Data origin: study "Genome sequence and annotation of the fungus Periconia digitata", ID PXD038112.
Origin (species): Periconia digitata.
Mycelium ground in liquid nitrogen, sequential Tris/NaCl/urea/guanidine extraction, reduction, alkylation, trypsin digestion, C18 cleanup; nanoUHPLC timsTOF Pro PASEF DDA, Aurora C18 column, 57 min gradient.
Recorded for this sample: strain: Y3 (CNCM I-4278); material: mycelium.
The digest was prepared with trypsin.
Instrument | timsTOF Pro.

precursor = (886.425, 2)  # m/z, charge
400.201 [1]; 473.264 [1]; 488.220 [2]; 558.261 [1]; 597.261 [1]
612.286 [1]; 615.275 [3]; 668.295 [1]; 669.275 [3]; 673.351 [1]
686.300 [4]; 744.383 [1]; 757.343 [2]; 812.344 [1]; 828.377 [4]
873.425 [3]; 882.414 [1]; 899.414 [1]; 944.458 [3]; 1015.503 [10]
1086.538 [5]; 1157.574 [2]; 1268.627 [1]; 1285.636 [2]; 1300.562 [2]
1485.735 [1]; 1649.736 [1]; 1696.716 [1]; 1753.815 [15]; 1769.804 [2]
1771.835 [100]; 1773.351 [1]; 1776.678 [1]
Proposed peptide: QSAAEQAAAAEAEAASAPK
Estimated confidence: 99%
Modified residues: none | Chemical formula: C72H118N22O30 | Matched intensity: 83% | Cleavages seen: 10 of 18 | Taxon: Periconia digitata | Order taken from the database: Q1-A3, A4-E5, E13-A14, A15-K19
Peak labels: y5 (473.264); b6-H2O (597.261); b6 (615.275); b7-H2O (668.295); b7-NH3 (669.275); y7 (673.351); b7 (686.300); y8 (744.383); b8 (757.343); b9 (828.377); y9 (873.425); b10 (899.414); y10 (944.458); y11 (1015.503); y12 (1086.538); y13 (1157.574); y14-NH3 (1268.627); y14 (1285.636); y16 (1485.735); precursor (1771.835)